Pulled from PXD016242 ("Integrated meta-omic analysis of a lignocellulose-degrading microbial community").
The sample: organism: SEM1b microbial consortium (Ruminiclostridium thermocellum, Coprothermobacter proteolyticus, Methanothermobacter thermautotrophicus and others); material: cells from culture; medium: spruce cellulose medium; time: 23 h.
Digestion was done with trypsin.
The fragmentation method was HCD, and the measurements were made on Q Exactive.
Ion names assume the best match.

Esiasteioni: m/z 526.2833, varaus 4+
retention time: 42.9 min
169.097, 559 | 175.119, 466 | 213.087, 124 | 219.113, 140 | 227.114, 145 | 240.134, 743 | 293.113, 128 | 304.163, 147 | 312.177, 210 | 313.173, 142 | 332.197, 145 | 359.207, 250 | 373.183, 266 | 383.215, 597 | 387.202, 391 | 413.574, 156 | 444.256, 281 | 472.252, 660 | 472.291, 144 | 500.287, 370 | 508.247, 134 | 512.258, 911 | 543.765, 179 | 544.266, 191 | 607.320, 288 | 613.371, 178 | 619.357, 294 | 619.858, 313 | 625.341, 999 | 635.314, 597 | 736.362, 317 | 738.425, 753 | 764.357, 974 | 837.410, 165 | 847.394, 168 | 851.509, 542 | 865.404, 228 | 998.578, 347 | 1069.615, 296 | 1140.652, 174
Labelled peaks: 625.34 y5 | 764.36 b6 | 512.26 y4 | 738.43 y6 | 240.13 internal PAA | 472.25 b4 | 383.22 y3 | 635.31 b5 | 169.10 internal PA | 851.51 y7 | 175.12 y1 | 387.20 internal PAAF | 500.29 internal PAAFL | 998.58 y8 | 736.36 a6 | 619.86 y11 2+ M+1 | 1069.62 y9 | 619.36 y11 2+ | 607.32 a5 | 444.26 a4 | 373.18 b3 | 865.40 b7 | 312.18 y2 | 544.27 b10-H2O 2+ M+1 | 543.77 b10-H2O 2+ | 613.37 internal PAAFLL | 1140.65 y10 | 847.39 b7-H2O | 837.41 a7 | 332.20 internal AFL | 227.11 b2-NH3 | 313.17 y5 2+ | 219.11 internal AF | 508.25 b9-H2O 2+ | 293.11 internal YE
Best hit: SREVYETPAAFLLLEAHR
Confidence: secure, 99%
Molecular formula: C95H148N26O28 | Calculated monoisotopic mass: 2101.0956 Da | Bond coverage: 15 of 17 | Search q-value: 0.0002 | Measured neutral mass: 2101.104 Da | Order taken from the database: S1-E3